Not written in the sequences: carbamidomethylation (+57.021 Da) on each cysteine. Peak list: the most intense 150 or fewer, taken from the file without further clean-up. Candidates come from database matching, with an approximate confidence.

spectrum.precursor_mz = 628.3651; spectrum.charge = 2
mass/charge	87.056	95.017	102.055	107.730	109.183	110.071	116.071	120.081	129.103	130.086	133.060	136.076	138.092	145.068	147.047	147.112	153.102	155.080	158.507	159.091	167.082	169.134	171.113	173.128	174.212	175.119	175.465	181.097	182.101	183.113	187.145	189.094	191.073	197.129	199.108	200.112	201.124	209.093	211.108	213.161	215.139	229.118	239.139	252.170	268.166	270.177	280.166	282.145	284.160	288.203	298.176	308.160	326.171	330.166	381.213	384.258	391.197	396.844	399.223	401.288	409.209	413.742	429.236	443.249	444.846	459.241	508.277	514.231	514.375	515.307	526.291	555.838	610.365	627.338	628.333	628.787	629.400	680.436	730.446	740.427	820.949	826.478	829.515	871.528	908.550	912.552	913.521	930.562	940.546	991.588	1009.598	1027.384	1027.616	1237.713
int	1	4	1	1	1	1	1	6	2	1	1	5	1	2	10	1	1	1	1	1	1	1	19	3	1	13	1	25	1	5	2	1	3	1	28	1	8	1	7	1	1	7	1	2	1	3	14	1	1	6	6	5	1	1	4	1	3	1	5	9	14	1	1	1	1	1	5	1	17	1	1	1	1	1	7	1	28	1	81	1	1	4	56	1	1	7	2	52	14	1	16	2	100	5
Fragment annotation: y1 at 175.119; y2 at 288.203; y3 at 401.288; y4 at 514.375; y6 at 730.446; y7 at 829.515; y8 at 930.562; y9 at 1027.616; b2 at 229.118; b3 at 326.171; b5 at 526.291; y3-NH3 at 384.258; y8-H2O at 912.552; y9-H2O at 1009.598; b2-H2O at 211.108; b3-H2O at 308.160; b4-H2O at 409.209; b5-H2O at 508.277; a2 at 201.124; a3 at 298.176; int. TP-CO at 171.113; int. TP-H2O at 181.097; int. TP at 199.108; int. TDI at 330.166; int. TPTV at 399.223; int. VTDI at 429.236; int. TDII at 443.249; int. PTVTDI at 627.338; int. TP-H2O M+1 at 182.101; int. TP M+1 at 200.112
Rank 1: [+27.9949]-VTPTVTDIIIR
Probability correct: 85%
Alternative assignments: n/a
Modifications: formylation on the N-terminus | Mass error: -2.2 ppm | Matched intensity: 74% | Bonds covered: 8 of 10 | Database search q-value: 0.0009 | Source protein: 40S ribosomal protein S3 (SMACR_01921, A0A8S8ZF38) | Measured neutral mass: 1254.716 Da | Order not fixed by the main ion series: V1-T2, T6-D7

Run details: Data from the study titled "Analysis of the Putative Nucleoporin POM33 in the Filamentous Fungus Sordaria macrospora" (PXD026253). The specimen is from Sordaria macrospora. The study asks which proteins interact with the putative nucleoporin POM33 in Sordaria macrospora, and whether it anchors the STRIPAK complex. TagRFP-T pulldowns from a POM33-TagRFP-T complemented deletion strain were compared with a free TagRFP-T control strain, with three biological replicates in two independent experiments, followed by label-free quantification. The sample: material: mycelium; medium: biomalt maize medium (BMM), liquid; time: 3 days growth; extract: anti-TagRFP-T pulldown, in-gel tryptic digest. Proteolysis was carried out with trypsin. Acquisition was done on Q Exactive HF. Note that fragments of known charge are reported as if singly charged.